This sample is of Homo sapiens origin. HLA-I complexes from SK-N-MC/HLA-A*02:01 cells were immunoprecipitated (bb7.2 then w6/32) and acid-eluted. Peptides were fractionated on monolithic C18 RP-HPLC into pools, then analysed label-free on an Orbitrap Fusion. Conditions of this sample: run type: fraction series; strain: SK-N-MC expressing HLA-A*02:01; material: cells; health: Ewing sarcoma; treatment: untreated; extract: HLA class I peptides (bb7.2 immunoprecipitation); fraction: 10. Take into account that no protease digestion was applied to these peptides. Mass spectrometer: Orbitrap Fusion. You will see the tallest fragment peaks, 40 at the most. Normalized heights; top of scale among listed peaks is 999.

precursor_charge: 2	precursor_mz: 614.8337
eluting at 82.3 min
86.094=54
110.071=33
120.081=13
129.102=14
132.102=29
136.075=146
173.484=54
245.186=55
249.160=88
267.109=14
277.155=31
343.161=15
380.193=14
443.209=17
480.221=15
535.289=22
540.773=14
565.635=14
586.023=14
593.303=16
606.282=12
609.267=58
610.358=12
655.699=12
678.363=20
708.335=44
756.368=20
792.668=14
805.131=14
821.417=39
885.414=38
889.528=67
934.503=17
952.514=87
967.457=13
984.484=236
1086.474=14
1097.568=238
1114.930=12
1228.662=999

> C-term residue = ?
Leucine or isoleucine (L/I)

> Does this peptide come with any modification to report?
The answer is no.

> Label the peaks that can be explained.
y1 +L = 132.102; y2 +L = 245.186; y5 +HEV = 610.358; y8 +NDL = 952.514; b2 +YL = 277.155; b6 = 756.368; b7 +E = 885.414; b7++ = 443.209; b8 +V = 984.484; b9 +L = 1097.568; y8-H2O = 934.503; b8-NH3 = 967.457; b9-NH3++ = 540.773; a2 = 249.160; parent = 1228.662; int(HE) = 267.109; int(LND) = 343.161; int(LHE) = 380.193; int(NDLH) = 480.221; imm(L/I) = 86.094; imm(H) = 110.071; imm(Y) = 136.075

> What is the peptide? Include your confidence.
YLNDLHEVLL (prob. 99%)

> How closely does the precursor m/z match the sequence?
m/z calculated: 614.8322. Resulting error: +2.4 ppm.

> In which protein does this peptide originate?
G1/S-specific cyclin-E1 (CCNE1, P24864), residues 258 to 267.

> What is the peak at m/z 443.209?
That's b7++ at m/z 443.209, in other words the first 7 residues (YLNDLHE), charge 2+.

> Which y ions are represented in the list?
y1, y2, y5 and y8.